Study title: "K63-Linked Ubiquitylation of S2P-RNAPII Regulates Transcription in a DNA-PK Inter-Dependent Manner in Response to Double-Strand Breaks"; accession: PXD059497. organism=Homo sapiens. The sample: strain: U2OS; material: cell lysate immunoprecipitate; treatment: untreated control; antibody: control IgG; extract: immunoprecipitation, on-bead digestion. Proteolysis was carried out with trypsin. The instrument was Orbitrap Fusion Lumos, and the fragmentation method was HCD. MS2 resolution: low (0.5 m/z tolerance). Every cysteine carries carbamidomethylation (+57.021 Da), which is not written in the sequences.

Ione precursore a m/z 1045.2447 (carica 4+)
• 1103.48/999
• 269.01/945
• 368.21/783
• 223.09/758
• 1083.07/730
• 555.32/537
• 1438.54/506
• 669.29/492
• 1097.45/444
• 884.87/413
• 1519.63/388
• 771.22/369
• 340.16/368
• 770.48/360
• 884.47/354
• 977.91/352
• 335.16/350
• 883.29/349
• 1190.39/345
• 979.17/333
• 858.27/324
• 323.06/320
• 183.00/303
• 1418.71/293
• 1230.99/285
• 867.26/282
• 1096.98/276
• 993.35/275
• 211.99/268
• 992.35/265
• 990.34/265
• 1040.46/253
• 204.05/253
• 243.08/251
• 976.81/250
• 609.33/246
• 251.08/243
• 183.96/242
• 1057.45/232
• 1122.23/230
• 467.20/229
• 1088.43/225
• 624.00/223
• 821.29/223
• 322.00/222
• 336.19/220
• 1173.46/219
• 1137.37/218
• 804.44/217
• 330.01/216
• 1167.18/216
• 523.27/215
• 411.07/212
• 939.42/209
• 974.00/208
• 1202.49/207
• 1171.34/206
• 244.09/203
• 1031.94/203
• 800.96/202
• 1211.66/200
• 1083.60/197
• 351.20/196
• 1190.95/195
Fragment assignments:
| m/z | ion |
|---|---|
| 204.05 | y2 |
| 223.09 | a2 |
| 251.08 | b2 |
| 335.16 | y3 |
| 555.32 | y5 |
| 669.29 | y6 |
| 770.48 | y7 |
| 821.29 | b23^3 |
| 883.29 | y8 |
| 884.87 | b16^2 |
| 992.35 | b9-NH3 or b18^2 |
| 993.35 | y19^2 |
| 1031.94 | b19-NH3^2 or b19-H2O^2 |
| 1040.46 | b19^2 |
| 1057.45 | y30^3 |
| 1097.45 | b20^2 |
| 1103.48 | y10 |
| 1137.37 | b10 |
| 1173.46 | y11-NH3 |
| 1190.39 | y11 |
| 1202.49 | b22^2 |
| 1230.99 | b23^2 |
| 1418.71 | y13 |
| 1438.54 | b13 |
| 1519.63 | y14 |
Putative peptide: SYENKSGENQSVDKSDTIPIPNGVVTNNSGYITNGYMGK
Conf.: firm, 99%
Chemical formula: C177H277N49O66S | Theoretical neutral mass: 4176.9546 Da | Bond coverage: 19 of 38 | Source protein: FMR1-interacting protein NUFIP2 (NUFIP2, Q7Z417) | Protein positions: 167-205 | Taxon: Homo sapiens